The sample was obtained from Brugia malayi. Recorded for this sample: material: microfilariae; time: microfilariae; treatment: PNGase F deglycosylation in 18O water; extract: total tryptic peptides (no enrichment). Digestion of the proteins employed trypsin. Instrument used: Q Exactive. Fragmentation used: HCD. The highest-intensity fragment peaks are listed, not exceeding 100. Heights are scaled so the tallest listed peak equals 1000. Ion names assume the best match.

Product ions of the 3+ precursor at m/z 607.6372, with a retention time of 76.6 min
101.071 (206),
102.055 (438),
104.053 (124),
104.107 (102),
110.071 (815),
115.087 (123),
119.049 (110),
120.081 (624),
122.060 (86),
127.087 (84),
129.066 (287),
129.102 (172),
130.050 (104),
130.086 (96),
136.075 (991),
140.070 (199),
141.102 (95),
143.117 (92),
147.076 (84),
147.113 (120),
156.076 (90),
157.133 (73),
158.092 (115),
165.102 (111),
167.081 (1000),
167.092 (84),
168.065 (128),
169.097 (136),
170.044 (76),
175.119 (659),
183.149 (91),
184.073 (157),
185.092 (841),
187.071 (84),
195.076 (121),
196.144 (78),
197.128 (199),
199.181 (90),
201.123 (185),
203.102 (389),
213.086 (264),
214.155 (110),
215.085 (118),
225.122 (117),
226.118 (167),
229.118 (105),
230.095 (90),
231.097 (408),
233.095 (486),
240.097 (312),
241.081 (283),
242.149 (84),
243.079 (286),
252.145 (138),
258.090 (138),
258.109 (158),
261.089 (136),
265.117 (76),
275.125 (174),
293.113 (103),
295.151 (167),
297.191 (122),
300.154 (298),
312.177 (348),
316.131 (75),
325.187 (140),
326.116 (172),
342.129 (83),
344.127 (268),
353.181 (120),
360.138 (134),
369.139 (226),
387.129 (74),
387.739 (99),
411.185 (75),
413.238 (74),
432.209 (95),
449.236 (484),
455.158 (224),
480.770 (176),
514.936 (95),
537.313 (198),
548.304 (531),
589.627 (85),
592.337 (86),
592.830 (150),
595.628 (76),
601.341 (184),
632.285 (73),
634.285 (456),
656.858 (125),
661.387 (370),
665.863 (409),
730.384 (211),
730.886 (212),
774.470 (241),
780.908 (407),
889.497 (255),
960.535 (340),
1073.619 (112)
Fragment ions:
175.119,y(1)
312.177,y(2)
449.236,y(3)
225.122,y(3) 2+
548.304,y(4)
661.387,y(5)
774.470,y(6)
387.739,y(6) 2+
889.497,y(7)
960.535,y(8)
480.770,y(8) 2+
1073.619,y(9)
537.313,y(9) 2+
601.341,y(10) 2+
665.863,y(11) 2+
730.384,y(12) 2+
780.908,y(13) 2+
261.089,b(2)
158.092,y(1)-NH3
295.151,y(2)-NH3
432.209,y(3)-NH3
592.337,y(10)-H2O 2+
592.830,y(10)-NH3 2+
656.858,y(11)-H2O 2+
243.079,b(2)-H2O
344.127,b(3)-H2O
102.055,a(1)
233.095,a(2)
300.154,internal LAD
342.129,internal TEE-H2O
360.138,internal TEE
413.238,internal LADI
101.071,Imm-Q
104.053,Imm-M
110.071,Imm-H
730.886,y(12) 2+ M+1
Candidate: EMTEEQLADIIVHHR
Estimated confidence: 99%
Mass error: +0.6 ppm
Share of listed intensity explained: 44%
Cleavages seen: 13 of 14
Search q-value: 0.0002
Taxon: Brugia malayi
Precursor neutral mass: 1819.890 Da